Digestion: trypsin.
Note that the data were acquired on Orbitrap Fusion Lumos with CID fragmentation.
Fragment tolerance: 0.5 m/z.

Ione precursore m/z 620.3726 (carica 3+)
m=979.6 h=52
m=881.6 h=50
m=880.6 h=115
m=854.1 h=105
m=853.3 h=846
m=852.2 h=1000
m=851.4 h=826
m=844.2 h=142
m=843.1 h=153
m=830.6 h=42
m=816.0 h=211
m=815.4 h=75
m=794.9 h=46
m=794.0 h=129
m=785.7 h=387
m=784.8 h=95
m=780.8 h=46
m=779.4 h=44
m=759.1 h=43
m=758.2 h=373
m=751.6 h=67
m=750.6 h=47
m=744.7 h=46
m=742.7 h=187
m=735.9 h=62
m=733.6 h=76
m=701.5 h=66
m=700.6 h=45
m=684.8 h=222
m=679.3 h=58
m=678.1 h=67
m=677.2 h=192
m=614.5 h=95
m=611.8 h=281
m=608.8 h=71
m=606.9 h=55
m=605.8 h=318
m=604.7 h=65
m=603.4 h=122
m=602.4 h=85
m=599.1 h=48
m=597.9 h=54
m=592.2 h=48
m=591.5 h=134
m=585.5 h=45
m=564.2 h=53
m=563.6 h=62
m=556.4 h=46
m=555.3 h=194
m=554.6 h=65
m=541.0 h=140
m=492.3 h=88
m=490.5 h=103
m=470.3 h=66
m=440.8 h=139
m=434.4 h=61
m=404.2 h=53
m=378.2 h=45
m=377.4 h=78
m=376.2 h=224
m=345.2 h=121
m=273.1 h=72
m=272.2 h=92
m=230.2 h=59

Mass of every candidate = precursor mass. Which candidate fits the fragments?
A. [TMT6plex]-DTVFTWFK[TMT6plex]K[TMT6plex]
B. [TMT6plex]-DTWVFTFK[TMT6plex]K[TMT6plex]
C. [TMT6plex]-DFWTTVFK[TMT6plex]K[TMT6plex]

C fits best. b and y ions with a match: 8 for A, 9 for B and 15 for C.

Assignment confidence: secure, 99%
Peak annotations:
  345.2 b1
  376.2 y1
  377.4 y1 isotope
  440.8 b5++ or y3++
  490.5 y4++ or b6++
  492.3 b2
  541.0 y5++
  591.5 y6++
  614.5 precursor-H2O+++
  684.8 y7++
  733.6 y2
  742.7 b8++
  758.2 y8++
  779.4 b4
  880.6 y3
  881.6 y3 isotope